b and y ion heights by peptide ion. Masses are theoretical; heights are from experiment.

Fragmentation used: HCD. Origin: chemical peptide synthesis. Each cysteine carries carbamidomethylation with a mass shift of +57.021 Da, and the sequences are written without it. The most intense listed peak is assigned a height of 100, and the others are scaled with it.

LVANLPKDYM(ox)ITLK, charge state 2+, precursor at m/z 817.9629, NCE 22
147.113 10 y1
213.160 10 b2
260.197 11 y2
284.197 6 b3
361.245 11 y3
398.240 26 b4
474.329 5 y4
511.324 34 b5
676.368 22 y11++
688.368 14 b12++
711.887 63 y12++
761.421 10 y13++
784.427 18 y6
851.499 10 b8
899.454 5 y7
1124.602 100 y9
1237.686 6 y10
1274.681 8 b11
1375.729 8 b12
1422.766 5 y12

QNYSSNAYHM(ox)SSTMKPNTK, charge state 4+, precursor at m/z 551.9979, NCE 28
147.113 36 y1
243.109 17 b2
294.179 5 y5++
426.537 9 y11+++
459.256 48 y4
480.892 9 y12+++
497.255 17 y9++
504.571 9 y13+++
542.585 35 y14+++
570.773 18 y10++
571.596 77 y15+++
582.912 8 b15+++
587.351 6 y5
600.607 100 y16+++
639.302 39 y11++
654.961 38 y17+++
720.834 40 y12++
756.353 25 y13++
813.374 17 y14++
856.890 10 y15++
900.406 19 y16++

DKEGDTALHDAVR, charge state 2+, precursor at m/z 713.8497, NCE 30
175.119 47 y1
244.129 50 b2
345.224 54 y3
373.172 35 b3
460.251 33 y4
527.767 13 y10++
545.220 13 b5
592.289 55 y11++
597.310 67 y5
656.336 82 y12++
710.394 43 y6
781.432 37 y7
830.389 12 b8
882.479 60 y8
1054.528 100 y10
1082.475 15 b10
1183.570 73 y11
1252.580 12 b12